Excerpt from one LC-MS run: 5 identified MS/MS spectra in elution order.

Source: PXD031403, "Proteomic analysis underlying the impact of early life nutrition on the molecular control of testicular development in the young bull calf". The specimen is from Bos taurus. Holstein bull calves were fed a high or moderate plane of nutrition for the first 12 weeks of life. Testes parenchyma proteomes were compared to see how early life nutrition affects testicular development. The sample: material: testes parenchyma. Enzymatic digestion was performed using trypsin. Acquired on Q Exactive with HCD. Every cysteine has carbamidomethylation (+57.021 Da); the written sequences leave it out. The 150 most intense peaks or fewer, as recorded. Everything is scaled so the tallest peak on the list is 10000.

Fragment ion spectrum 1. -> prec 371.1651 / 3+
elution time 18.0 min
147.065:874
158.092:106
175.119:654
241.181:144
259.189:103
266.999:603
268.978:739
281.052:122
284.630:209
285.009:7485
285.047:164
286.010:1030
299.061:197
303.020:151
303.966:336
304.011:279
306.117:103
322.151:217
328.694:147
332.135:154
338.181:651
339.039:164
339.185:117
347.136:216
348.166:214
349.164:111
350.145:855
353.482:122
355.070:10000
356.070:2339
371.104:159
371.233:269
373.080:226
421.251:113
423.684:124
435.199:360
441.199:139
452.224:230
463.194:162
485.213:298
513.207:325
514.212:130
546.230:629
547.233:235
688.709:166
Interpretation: ETHYENYR, probability 90%
Formula: C48H66N14O17 | Precursor error: +0.4 ppm
Annotation:
175.119  y1
338.181  y2
452.224  y3
441.199  y6++
158.092  y1-NH3
435.199  y3-NH3
350.145  b3-H2O
513.207  b4-H2O
339.185  y2 iso1
514.212  b4-H2O iso1

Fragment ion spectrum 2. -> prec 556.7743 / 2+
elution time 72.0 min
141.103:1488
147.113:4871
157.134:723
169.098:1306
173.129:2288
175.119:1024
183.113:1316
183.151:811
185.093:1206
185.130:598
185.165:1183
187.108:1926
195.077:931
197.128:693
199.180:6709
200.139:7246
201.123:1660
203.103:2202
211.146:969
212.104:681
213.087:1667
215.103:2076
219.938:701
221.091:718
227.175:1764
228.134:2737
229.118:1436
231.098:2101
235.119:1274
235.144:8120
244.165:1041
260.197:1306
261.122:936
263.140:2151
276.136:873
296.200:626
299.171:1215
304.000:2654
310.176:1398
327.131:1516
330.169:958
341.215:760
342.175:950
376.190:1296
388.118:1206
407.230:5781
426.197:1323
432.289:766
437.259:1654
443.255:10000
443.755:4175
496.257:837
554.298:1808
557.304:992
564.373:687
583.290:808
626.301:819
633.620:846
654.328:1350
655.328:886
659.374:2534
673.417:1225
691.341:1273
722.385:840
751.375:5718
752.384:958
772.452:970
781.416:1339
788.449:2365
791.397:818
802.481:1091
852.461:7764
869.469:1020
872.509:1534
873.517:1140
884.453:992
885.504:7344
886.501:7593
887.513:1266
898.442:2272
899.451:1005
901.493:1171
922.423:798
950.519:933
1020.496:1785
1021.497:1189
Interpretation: VDFPASWYK, probability 90%
Formula: C55H73N11O14 | Precursor error: +0.2 ppm
Annotation:
147.113  y1
310.176  y2
496.257  y3
583.290  y4
654.328  y5
751.375  y6
376.190  y6++
898.442  y7
215.103  b2
187.108  a2
655.328  y5 iso1
752.384  y6 iso1
899.451  y7 iso1
Looks chimeric with: NINIGDLNIK (2+, m/z 557.32): b2 228.134, y2 260.197, b3 342.175, y6 659.374, y7 772.452, y8 886.501

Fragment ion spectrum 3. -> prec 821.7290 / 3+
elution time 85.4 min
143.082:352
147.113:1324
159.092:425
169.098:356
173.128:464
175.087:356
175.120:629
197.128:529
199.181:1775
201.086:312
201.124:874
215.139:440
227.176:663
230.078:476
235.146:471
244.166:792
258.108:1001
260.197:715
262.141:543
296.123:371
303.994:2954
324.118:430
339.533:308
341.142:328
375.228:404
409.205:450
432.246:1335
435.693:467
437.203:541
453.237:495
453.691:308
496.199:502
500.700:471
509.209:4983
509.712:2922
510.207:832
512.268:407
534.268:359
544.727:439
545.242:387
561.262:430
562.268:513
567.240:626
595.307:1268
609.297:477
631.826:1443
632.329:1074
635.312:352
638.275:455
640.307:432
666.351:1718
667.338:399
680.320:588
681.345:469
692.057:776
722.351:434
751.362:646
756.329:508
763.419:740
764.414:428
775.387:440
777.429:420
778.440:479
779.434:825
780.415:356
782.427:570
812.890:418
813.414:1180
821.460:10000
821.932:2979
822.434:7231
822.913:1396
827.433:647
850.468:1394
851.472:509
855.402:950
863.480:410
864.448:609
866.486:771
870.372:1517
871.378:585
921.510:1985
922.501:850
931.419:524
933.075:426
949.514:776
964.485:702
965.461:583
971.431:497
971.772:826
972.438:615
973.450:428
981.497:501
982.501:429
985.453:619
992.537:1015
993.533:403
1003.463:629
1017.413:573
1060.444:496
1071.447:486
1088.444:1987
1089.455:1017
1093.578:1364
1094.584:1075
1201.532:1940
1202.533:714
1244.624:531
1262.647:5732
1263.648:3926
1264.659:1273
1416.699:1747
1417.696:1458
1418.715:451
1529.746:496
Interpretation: HNLFEDNM[Oxidation]ALPSESVSSLTDLK, probability 99%
Formula: C105H167N27O39S | Precursor error: +0.7 ppm
Annotation:
147.113  y1
260.197  y2
375.228  y3
763.419  y7
949.514  y9
1262.647  y12
631.826  y12++
512.268  b4
756.329  b6
870.372  b7
435.693  b7++
1017.413  b8
509.209  b8++
1088.444  b9
544.727  b9++
1201.532  b10
1244.624  y12-H2O
500.700  b8-NH3++
985.453  b18-H2O++
509.712  b8++ iso1
632.329  y12++ iso1
871.378  b7 iso1
1089.455  b9 iso1
1202.533  b10 iso1
1263.648  y12 iso1
1264.659  y12 iso2

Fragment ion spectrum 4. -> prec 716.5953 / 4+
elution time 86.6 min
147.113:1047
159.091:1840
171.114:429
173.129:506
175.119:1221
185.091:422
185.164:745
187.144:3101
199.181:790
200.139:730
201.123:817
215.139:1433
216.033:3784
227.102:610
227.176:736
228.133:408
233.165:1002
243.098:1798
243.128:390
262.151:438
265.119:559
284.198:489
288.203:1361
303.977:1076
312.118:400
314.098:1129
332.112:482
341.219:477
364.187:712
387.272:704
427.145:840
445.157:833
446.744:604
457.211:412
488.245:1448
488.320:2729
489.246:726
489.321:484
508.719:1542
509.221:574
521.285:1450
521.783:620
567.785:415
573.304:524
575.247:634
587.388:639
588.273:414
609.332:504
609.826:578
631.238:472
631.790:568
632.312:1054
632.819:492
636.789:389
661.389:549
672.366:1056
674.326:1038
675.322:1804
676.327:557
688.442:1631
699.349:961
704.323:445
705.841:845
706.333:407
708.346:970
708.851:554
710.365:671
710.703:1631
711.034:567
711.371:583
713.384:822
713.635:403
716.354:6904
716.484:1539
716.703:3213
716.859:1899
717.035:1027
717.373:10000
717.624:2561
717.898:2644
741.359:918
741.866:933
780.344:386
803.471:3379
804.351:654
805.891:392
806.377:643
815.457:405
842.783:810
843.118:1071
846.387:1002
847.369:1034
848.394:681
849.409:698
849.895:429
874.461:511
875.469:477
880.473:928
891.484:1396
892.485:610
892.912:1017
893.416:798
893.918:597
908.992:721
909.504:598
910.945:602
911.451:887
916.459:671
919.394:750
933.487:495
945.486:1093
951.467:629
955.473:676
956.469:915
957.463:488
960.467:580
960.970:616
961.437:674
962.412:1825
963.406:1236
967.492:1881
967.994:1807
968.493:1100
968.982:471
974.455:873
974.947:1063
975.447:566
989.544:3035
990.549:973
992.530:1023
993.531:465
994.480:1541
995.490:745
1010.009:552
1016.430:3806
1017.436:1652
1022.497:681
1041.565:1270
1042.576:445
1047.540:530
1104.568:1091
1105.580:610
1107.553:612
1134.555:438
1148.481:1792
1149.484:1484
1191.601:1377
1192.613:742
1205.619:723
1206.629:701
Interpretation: FIEDAQVLYSSEAFPTNFRDSEAAR, probability 90%
Formula: C127H187N33O43 | Precursor error: +2.1 ppm
Annotation:
175.119  y1
951.467  y8
632.312  y11++
705.841  y12++
741.359  y13++
805.891  y14++
849.409  y15++
892.912  y16++
974.455  y17++
704.323  b6
233.165  a2
676.327  a6
632.819  y11++ iso1
741.866  y13++ iso1
893.416  y16++ iso1
893.918  y16++ iso2
Looks chimeric with: SPFLQVFNNSPDESSYYR (3+, m/z 717.33): b2 185.091, b5 573.304, y6 804.351, b8 933.487, y8 1016.430, b10 1134.555

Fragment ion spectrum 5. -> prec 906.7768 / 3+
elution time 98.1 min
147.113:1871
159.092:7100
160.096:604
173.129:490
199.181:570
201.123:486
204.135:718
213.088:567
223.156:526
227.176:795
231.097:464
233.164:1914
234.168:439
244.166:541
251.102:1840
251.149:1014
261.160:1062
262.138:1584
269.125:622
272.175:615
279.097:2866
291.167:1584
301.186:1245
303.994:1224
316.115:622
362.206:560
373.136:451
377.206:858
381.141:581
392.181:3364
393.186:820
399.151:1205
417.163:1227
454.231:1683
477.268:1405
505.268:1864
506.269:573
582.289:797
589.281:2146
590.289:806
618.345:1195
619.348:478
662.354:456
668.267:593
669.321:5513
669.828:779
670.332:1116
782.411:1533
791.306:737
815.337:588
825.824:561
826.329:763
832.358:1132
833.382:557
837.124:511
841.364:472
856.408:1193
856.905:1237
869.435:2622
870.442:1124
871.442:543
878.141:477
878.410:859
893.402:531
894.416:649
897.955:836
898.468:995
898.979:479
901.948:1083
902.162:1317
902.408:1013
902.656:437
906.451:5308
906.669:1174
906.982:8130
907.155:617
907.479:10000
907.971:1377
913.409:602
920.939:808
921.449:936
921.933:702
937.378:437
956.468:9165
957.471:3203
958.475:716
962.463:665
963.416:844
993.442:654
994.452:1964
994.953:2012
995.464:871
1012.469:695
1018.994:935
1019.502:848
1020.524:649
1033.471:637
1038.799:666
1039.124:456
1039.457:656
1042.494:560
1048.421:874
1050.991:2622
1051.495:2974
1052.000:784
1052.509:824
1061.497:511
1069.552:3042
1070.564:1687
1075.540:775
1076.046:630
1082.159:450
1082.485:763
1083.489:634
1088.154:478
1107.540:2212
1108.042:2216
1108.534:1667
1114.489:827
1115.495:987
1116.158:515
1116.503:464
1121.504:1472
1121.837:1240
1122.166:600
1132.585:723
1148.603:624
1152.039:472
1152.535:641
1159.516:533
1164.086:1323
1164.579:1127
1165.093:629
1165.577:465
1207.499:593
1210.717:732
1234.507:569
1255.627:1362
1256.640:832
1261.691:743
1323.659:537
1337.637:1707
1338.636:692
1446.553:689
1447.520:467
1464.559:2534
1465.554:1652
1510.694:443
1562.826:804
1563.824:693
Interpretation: DYLLLLM[Oxidation]EGTDDGRLLEYDTQTK, probability 90%
Formula: C118H188N28O43S | Precursor error: -0.7 ppm
Annotation:
147.113  y1
477.268  y4
662.354  y11++
856.408  y15++
920.939  y16++
994.452  y17++
1050.991  y18++
1107.540  y19++
1164.086  y20++
279.097  b2
392.181  b3
505.268  b4
618.345  b5
1018.994  y18-CH4SO++
1042.494  y18-NH3++
1075.540  y19-CH4SO++
251.102  a2
393.186  b3 iso1
506.269  b4 iso1
619.348  b5 iso1
856.905  y15++ iso1
921.449  y16++ iso1
994.953  y17++ iso1
1019.502  y18-CH4SO++ iso1
1051.495  y18++ iso1
1052.000  y18++ iso2
1052.509  y18++ iso3
1076.046  y19-CH4SO++ iso1
1108.042  y19++ iso1
1108.534  y19++ iso2
1164.579  y20++ iso1
Looks chimeric with: EGETPGNFMEDEQWLSSISQYSGK (3+, m/z 907.07): y2 204.135, y3 291.167, b3 316.115, b4 417.163, y4 454.231, y5 582.289, y6 669.321, y7 782.411, y8 869.435, y9 956.468, y10 1069.552, y11 1255.627, b13 1464.559